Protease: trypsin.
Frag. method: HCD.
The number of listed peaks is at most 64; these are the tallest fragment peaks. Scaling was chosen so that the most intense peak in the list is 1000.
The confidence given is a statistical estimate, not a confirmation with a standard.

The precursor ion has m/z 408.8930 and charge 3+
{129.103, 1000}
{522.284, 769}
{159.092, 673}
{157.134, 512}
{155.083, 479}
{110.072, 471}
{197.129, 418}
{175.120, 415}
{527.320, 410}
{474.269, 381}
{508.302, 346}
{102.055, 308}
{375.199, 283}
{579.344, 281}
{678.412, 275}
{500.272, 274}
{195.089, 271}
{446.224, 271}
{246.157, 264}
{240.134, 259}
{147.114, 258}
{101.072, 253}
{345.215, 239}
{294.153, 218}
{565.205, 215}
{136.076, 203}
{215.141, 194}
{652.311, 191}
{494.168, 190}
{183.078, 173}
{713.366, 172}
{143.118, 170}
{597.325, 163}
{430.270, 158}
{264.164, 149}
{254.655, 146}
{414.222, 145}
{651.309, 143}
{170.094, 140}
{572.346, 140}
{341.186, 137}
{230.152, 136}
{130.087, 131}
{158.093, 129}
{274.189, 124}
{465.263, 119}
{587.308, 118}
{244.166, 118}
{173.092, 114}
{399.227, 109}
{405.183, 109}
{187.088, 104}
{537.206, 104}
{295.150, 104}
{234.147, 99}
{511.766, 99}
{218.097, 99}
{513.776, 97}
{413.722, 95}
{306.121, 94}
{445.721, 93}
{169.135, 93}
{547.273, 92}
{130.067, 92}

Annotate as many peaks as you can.
175.120	y1+ +R
274.189	y2+ +V
508.302	y4+ +PH
254.655	y4++
579.344	y5+ +A
678.412	y6+ +V
547.273	b5+
158.093	y1-NH3+
197.129	a2+
101.072	imm. Q
110.072	imm. H

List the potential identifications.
{"[Gln->pyro-Glu]-QLQGHVAPHVR": "99%"}
Probable second peptide in the scan: KELEPVPPVSK/3 at m/z 408.24, with y1+ 147.114, y2+ 234.147, y4+ 430.270, b4+ 500.272, y5+ 527.320, b5+ 597.325